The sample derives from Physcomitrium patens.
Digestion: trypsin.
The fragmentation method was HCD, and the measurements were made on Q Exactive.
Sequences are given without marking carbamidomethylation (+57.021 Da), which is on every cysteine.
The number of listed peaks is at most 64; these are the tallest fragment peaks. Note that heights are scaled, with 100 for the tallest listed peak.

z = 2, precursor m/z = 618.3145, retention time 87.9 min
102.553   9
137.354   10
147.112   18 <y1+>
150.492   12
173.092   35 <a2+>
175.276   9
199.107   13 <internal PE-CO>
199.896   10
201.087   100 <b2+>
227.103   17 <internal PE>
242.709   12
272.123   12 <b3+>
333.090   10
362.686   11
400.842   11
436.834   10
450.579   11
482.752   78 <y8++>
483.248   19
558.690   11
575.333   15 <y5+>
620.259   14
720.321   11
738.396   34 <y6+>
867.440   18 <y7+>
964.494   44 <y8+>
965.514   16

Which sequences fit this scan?
AEAPEYTEVVK (0.99)

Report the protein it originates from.
Uncharacterized protein (LOC112275815, A9SVQ5), residues 47 to 57.